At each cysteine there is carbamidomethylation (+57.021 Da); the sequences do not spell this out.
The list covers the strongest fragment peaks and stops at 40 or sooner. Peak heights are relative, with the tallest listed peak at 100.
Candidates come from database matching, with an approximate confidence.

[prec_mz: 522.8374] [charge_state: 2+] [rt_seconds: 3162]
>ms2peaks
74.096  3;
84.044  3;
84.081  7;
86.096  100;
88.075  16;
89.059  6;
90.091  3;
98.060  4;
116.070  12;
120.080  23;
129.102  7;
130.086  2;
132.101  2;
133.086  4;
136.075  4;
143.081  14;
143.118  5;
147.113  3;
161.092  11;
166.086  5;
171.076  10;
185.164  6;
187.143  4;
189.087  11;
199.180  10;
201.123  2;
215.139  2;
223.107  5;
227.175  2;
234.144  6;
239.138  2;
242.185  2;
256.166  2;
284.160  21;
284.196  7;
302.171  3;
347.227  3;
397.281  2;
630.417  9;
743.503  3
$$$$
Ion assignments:
| m/z | ion |
|---|---|
| 147.113 | y1 +K |
| 234.144 | y2 +S |
| 347.227 | y3 +L |
| 630.417 | y6 +GLL |
| 743.503 | y7 +I |
| 189.087 | b2 +ST |
| 302.171 | b3 +L |
| 129.102 | y1-H2O |
| 130.086 | y1-NH3 |
| 171.076 | b2-H2O |
| 284.160 | b3-H2O |
| 161.092 | a2 |
| 187.143 | internal TL-CO |
| 199.180 | internal LI-CO |
| 201.123 | internal LS |
| 215.139 | internal TL |
| 227.175 | internal LI |
| 284.196 | internal LIG |
| 397.281 | internal LIGL |
| 84.081 | imm. K-NH3 |
| 86.096 | imm. L/I |
Assignment: STLIGLLLSK (confidence 99%)
PTMs: none
Molecular formula: C48H89N11O14
Error: +1.1 ppm
Matched intensity: 65%
Bond coverage: 6 of 9
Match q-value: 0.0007
Observed mass: 1043.660 Da
Cleavage: one end was not made by the enzyme

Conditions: Conditions of this sample: genotype: wild type. The protease here was trypsin. Fragmented using HCD.